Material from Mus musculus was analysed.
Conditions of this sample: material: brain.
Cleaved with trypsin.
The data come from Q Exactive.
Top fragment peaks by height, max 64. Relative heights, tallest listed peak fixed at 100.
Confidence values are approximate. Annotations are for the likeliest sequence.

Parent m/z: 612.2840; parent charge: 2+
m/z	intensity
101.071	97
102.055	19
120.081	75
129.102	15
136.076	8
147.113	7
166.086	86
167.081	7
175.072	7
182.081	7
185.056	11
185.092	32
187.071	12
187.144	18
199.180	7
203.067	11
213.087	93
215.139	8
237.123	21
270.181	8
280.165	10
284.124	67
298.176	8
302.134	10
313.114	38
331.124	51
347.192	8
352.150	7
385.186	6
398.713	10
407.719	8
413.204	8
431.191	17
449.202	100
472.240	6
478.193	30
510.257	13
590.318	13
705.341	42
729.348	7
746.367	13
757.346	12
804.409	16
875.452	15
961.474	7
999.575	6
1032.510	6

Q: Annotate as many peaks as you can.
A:
| m/z | ion |
|---|---|
| 166.086 | y(1) +F |
| 237.123 | y(2) +A |
| 352.150 | y(3) +D |
| 449.202 | y(4) +P |
| 746.367 | y(7) +PSI |
| 203.067 | b(2) +DS |
| 331.124 | b(3) +Q |
| 478.193 | b(4) +F |
| 431.191 | y(4)-H2O |
| 185.056 | b(2)-H2O |
| 313.114 | b(3)-H2O |
| 757.346 | b(7)-H2O |
| 175.072 | a(2) |
| 167.081 | int. PS-H2O |
| 185.092 | int. PS |
| 187.071 | int. DA |
| 213.087 | int. PD |
| 280.165 | int. PSI-H2O |
| 284.124 | int. PDA |
| 298.176 | int. PSI |
| 413.204 | int. SIPD |
| 510.257 | int. PSIPD |
| 101.071 | immonium Q |
| 120.081 | immonium F |

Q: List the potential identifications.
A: DSQFPSIPDAF
ID confidence: 99%